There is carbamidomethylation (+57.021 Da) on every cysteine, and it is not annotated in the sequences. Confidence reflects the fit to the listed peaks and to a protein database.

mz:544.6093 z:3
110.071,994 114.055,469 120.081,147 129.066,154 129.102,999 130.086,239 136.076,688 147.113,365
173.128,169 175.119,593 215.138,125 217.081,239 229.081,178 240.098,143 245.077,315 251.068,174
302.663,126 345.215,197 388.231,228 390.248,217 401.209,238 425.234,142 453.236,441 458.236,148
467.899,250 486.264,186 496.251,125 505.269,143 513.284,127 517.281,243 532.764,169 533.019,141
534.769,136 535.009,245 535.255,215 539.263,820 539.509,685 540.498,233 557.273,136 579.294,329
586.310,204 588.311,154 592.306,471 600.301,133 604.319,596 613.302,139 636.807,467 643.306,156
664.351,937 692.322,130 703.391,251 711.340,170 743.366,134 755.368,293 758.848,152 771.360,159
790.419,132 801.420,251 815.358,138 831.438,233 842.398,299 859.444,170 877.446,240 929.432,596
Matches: {"VRFNSVSSYSDSRK": "99%"}
Chemical formula: C69H110N22O24 | Theoretical neutral mass: 1630.8063 Da | Precursor mass error: -0.2 ppm | Explained intensity: 35% | Bonds covered: 9 of 13 | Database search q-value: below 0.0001 | Protein: Nitric oxide synthase 1 (Nos1, Q9Z0J4) | Position in protein: 843-856 | Organism: Mus musculus | Neutral mass: 1630.806 Da | Order taken from the database: V1-N4, S12-R13
Matched peaks:
147.113	y1
390.248	y3
505.269	y4
592.306	y5
755.368	y6
842.398	y7
929.432	y8
517.281	b4
604.319	b5
302.663	b5^2
703.391	b6
790.419	b7
877.446	b8
743.366	b13^2
129.102	y1-H2O
130.086	y1-NH3
120.081	b2-NH3^2
586.310	b5-H2O
859.444	b8-H2O
136.076	imm(Y)

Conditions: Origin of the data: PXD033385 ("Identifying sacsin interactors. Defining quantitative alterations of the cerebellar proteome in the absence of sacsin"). Organisms in this study: Homo sapiens and Mus musculus. Conditions of this sample: strain: C57BL/6; material: cerebellum; genotype: wild type; extract: whole tissue lysate (8 M urea); method: Orbitrap Exploris 480. Protease for the digest: trypsin. Tandem mass spectra were obtained by HCD.